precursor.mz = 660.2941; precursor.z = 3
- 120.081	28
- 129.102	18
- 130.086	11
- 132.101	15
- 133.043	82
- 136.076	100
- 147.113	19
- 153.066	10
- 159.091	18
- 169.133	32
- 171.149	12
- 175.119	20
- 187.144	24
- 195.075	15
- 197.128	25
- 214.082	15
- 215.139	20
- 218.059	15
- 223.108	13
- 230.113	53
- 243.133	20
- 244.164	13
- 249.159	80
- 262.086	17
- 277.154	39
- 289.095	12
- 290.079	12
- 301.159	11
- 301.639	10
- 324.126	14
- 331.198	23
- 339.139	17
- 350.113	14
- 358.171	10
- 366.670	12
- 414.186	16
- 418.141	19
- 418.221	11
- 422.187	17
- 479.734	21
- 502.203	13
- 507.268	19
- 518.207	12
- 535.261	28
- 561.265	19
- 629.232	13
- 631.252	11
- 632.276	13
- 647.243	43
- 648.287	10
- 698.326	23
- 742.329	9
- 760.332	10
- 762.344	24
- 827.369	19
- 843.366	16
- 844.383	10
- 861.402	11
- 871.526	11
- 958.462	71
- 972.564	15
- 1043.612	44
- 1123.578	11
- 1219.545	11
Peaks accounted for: y1 = 132.10, imm C(cam) = 133.04, imm Y = 136.08, b2 = 230.11, y2-H2O = 243.13, int AGC[+57.0215] = 289.10, int NSH = 339.14, b4 = 358.17, int AGC[+57.0215]E = 418.14, y8++ = 479.73, int NSHY = 502.20, b5 = 518.21, int PVNSH = 535.26, y4 = 561.27, b6-H2O = 629.23, b6 = 647.24, int PVNSHY = 698.33, b7 = 760.33, y6 = 762.34, b8-H2O = 843.37, y7-NH3 = 844.38, y7 = 861.40, y8 = 958.46, y10 = 1219.55
Proposed peptides:
* TQAGC[+57.0215]EITC[+57.0215]PVNSHYEL, 99%
Precursor error: +2.2 ppm
Protein match: Mucin-2 (Fcgbpl1, E9PVG8)
Position in protein: 1521-1537
Species: Mus musculus
Observed mass: 1977.860 Da
Cleavage: one end was not made by the enzyme

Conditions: organism=Mus musculus. Conditions of this sample: material: prostate tissue small extracellular vesicles; extract: ultracentrifugation with iodixanol density cushion. Digest: trypsin. MS/MS on Q Exactive HF, fragmentation by HCD.